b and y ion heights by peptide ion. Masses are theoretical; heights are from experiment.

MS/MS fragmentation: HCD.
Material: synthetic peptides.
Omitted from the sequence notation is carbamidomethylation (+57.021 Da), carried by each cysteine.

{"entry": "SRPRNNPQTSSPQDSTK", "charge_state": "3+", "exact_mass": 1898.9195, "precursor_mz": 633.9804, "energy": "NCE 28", "peaks": [[147.113, 15, "y1"], [244.140, 5, "b2"], [248.160, 11, "y2"], [306.172, 3, "b5 2+"], [335.193, 30, "y3"], [363.194, 7, "b6 2+"], [411.720, 3, "b7 2+"], [450.219, 5, "y4"], [475.749, 3, "b8 2+"], [526.273, 3, "b9 2+"], [569.789, 2, "b10 2+"], [588.281, 2, "y11 2+"], [613.305, 36, "b11 2+"], [675.331, 8, "y6"], [725.861, 20, "b13 2+"], [762.363, 4, "y7"], [783.374, 100, "b14 2+"], [826.890, 24, "b15 2+"], [828.900, 21, "y15 2+"], [849.395, 5, "y8"], [877.414, 27, "b16 2+"], [950.443, 5, "y9"], [1175.554, 3, "y11"]]}

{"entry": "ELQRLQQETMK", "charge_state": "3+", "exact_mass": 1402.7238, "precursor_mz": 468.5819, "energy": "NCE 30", "peaks": [[147.113, 54, "y1"], [278.153, 33, "y2"], [318.655, 3, "y5 2+"], [379.201, 34, "y3"], [508.244, 26, "y4"], [517.277, 95, "y8 2+"], [563.796, 4, "b9 2+"], [581.306, 100, "y9 2+"], [636.302, 44, "y5"], [637.848, 21, "y10 2+"], [764.361, 15, "y6"], [877.445, 9, "y7"]]}

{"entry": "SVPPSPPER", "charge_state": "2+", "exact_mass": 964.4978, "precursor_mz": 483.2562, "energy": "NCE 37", "peaks": [[175.119, 21, "y1"], [187.108, 5, "b2"], [249.637, 32, "y4 2+"], [293.153, 2, "y5 2+"], [341.680, 54, "y6 2+"], [390.206, 75, "y7 2+"], [401.214, 10, "y3"], [498.267, 48, "y4"], [585.299, 37, "y5"], [682.352, 100, "y6"], [779.405, 24, "y7"]]}

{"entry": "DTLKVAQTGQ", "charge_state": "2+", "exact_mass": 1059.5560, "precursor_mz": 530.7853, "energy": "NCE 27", "peaks": [[147.076, 100, "y1"], [204.098, 68, "y2"], [217.082, 24, "b2"], [305.146, 56, "y3"], [330.166, 6, "b3"], [378.716, 4, "b7 2+"], [422.748, 4, "y8 2+"], [429.240, 7, "b8 2+"], [433.204, 21, "y4"], [457.751, 5, "b9 2+"], [458.261, 11, "b4"], [473.272, 1, "y9 2+"], [504.241, 13, "y5"], [557.329, 25, "b5"], [603.310, 13, "y6"], [628.366, 32, "b6"], [731.405, 23, "y7"], [756.425, 40, "b7"], [844.489, 21, "y8"], [857.473, 22, "b8"], [914.494, 25, "b9"]]}

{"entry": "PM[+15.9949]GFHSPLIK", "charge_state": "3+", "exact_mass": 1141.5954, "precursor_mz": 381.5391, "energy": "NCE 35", "peaks": [[147.113, 100, "y1"], [187.144, 26, "y3 2+"], [235.670, 19, "y4 2+"], [245.095, 22, "b2"], [260.197, 64, "y2"], [293.626, 54, "b5 2+"], [302.117, 20, "b3"], [337.142, 34, "b6 2+"], [347.716, 11, "y6 2+"], [373.281, 19, "y3"], [385.668, 29, "b7 2+"], [421.250, 3, "y7 2+"], [442.210, 7, "b8 2+"], [449.185, 34, "b4"], [449.761, 12, "y8 2+"], [470.334, 42, "y4"], [557.366, 20, "y5"], [586.244, 10, "b5"], [673.276, 17, "b6"], [694.425, 5, "y6"]]}

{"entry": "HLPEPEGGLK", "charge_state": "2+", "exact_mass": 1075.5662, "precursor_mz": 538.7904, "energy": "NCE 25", "peaks": [[147.113, 1, "y1"], [251.150, 73, "b2"], [317.218, 1, "y3"], [374.240, 2, "y4"], [380.685, 1, "b7 2+"], [413.719, 2, "y8 2+"], [470.261, 4, "y9 2+"], [477.246, 1, "b4"], [600.335, 7, "y6"], [703.341, 1, "b6"], [729.378, 1, "y7"], [760.362, 1, "b7"], [817.384, 1, "b8"], [826.430, 100, "y8"], [930.468, 1, "b9"], [939.515, 4, "y9"]]}

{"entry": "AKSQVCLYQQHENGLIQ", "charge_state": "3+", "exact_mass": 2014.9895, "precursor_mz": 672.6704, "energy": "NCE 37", "peaks": [[147.076, 100, "y1"], [200.139, 13, "b2"], [260.160, 18, "y2"], [287.171, 5, "b3"], [415.230, 2, "b4"], [514.298, 6, "b5"], [673.352, 12, "y6"], [674.329, 2, "b6"], [736.851, 3, "b12 2+"], [787.413, 5, "b7"], [793.873, 5, "b13 2+"], [822.383, 15, "b14 2+"], [865.420, 10, "y14 2+"], [878.925, 2, "b15 2+"], [950.476, 4, "b8"], [1078.535, 2, "b9"], [1206.594, 2, "b10"]]}

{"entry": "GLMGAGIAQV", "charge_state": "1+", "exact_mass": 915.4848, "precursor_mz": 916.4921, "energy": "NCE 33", "peaks": [[118.086, 1, "y1"], [171.113, 30, "b2"], [246.145, 46, "y2"], [302.153, 16, "b3"], [317.182, 37, "y3"], [359.175, 26, "b4"], [430.212, 55, "b5"], [430.266, 3, "y4"], [487.233, 100, "b6"], [600.317, 32, "b7"], [615.346, 3, "y7"], [671.354, 18, "b8"], [746.387, 5, "y8"], [799.413, 3, "b9"]]}

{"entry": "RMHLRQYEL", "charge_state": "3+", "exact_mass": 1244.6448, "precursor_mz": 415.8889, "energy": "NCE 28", "peaks": [[132.102, 31, "y1"], [213.108, 7, "b3 2+"], [261.145, 1, "y2"], [269.650, 1, "b4 2+"], [288.149, 4, "b2"], [347.700, 15, "b5 2+"], [411.729, 41, "b6 2+"], [425.208, 12, "b3"], [479.759, 31, "y7 2+"], [493.261, 56, "b7 2+"], [538.292, 2, "b4"], [557.782, 100, "b8 2+"], [694.393, 1, "b5"], [708.367, 4, "y5"], [821.452, 3, "y6"], [822.452, 2, "b6"]]}

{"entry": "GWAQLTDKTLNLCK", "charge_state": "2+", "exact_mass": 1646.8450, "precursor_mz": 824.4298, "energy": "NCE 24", "peaks": [[147.113, 28, "y1"], [244.108, 51, "b2"], [307.143, 84, "y2"], [315.145, 29, "b3"], [420.228, 25, "y3"], [443.204, 25, "b4"], [534.270, 32, "y4"], [556.288, 36, "b5"], [647.354, 10, "y5"], [657.336, 19, "b6"], [667.361, 34, "y11 2+"], [702.879, 100, "y12 2+"], [748.402, 28, "y6"], [772.362, 27, "b7"], [795.919, 9, "y13 2+"], [876.497, 52, "y7"], [900.457, 6, "b8"], [991.524, 34, "y8"], [1001.505, 8, "b9"], [1092.572, 82, "y9"], [1114.589, 7, "b10"], [1205.656, 52, "y10"], [1228.632, 7, "b11"], [1341.716, 21, "b12"]]}

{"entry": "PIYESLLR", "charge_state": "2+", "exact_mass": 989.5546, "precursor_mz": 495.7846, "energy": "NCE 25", "peaks": [[175.119, 6, "y1"], [211.144, 47, "b2"], [288.203, 2, "y2"], [374.207, 4, "b3"], [447.258, 4, "y7 2+"], [488.319, 8, "y4"], [617.362, 19, "y5"], [780.425, 100, "y6"], [893.509, 19, "y7"]]}

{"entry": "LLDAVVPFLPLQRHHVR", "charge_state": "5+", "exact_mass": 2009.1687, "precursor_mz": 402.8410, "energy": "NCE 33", "peaks": [[175.119, 36, "y1"], [206.127, 4, "y3 2+"], [227.175, 13, "b2"], [274.187, 7, "y2"], [342.202, 33, "b3"], [348.205, 9, "y8 3+"], [352.707, 1, "y5 2+"], [411.246, 8, "y3"], [413.239, 21, "b4"], [416.736, 5, "y6 2+"], [467.274, 5, "y11 3+"], [473.278, 8, "y7 2+"], [512.308, 8, "b5"], [521.805, 100, "y8 2+"], [548.305, 13, "y4"], [578.346, 45, "y9 2+"], [651.881, 51, "y10 2+"], [700.407, 4, "y11 2+"], [832.465, 1, "y6"], [1042.602, 1, "y8"]]}

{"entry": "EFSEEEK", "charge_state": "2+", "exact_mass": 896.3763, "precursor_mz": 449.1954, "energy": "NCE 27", "peaks": [[147.113, 17, "y1"], [267.624, 1, "y4 2+"], [276.155, 19, "y2"], [277.118, 3, "b2"], [311.140, 16, "y5 2+"], [384.674, 4, "y6 2+"], [405.198, 24, "y3"], [534.241, 24, "y4"], [621.273, 100, "y5"], [768.341, 5, "y6"]]}

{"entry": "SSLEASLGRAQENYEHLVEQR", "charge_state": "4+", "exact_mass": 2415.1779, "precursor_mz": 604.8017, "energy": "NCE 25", "peaks": [[175.071, 14, "b2"], [175.119, 1, "y1"], [288.155, 4, "b3"], [303.178, 6, "y2"], [391.219, 5, "y6 2+"], [417.198, 6, "b4"], [432.220, 2, "y3"], [451.241, 1, "b9 2+"], [455.741, 1, "y7 2+"], [488.235, 2, "b5"], [531.289, 6, "y4"], [537.272, 1, "y8 2+"], [557.945, 1, "y13 3+"], [575.267, 1, "b6"], [576.952, 16, "y14 3+"], [594.294, 3, "y9 2+"], [614.647, 8, "y15 3+"], [615.310, 6, "b12 2+"], [643.657, 39, "y16 3+"], [644.373, 3, "y5"], [658.815, 1, "y10 2+"], [662.329, 2, "b18 3+"], [667.336, 92, "y17 3+"], [705.343, 5, "b19 3+"], [710.351, 100, "y18 3+"], [722.844, 1, "y11 2+"], [748.045, 55, "y19 3+"], [758.363, 1, "y12 2+"], [777.056, 9, "y20 3+"], [781.432, 3, "y6"], [864.924, 1, "y14 2+"], [910.474, 1, "y7"], [964.982, 2, "y16 2+"], [1000.501, 1, "y17 2+"]]}